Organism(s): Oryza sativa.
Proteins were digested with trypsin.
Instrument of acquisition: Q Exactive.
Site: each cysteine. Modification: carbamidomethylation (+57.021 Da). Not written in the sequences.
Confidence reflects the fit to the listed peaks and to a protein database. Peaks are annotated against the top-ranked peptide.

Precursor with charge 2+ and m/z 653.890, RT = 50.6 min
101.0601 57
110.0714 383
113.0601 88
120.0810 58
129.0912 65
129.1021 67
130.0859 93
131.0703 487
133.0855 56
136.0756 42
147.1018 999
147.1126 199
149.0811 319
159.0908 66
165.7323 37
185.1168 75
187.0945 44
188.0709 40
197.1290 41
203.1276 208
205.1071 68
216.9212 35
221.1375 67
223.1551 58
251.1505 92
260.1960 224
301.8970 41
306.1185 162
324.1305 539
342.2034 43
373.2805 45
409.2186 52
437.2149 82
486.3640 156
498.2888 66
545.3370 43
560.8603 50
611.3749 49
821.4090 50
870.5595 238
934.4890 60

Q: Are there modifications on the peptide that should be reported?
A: No, there is none to report.

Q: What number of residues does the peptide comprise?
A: Peptide length = 12 residues.

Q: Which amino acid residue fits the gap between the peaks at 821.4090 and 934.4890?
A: A gap of 113.0800 fits leucine or isoleucine (L/I), residue mass 113.0841.

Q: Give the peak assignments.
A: 110.07 = Imm-H | 129.10 = y(1)-H2O | 130.09 = y(1)-NH3 | 147.11 = y(1) | 223.16 = HL-CO internal | 251.15 = HL internal | 260.20 = y(2) | 306.12 = b(3)-H2O | 324.13 = b(3) | 342.20 = DLL internal | 373.28 = y(3) | 409.22 = a(4) | 437.21 = b(4) | 486.36 = y(4) | 560.86 = y(10)^2+ | 821.41 = b(8) | 870.56 = y(8) | 934.49 = b(9)

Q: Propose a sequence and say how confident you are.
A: GEHLGIVDLLLK - 0.99

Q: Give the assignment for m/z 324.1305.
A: m/z 324.1305 is b(3): the first 3 residues (GEH), charge 1+.

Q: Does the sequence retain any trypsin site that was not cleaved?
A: No.

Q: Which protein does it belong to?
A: Uncharacterized protein (OSJNBa0067N01.19, Q947X8), residues 157 to 168; the same sequence is also encoded elsewhere (other genes: 4).

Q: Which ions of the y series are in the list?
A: y1, y2, y3, y4, y8 and y10.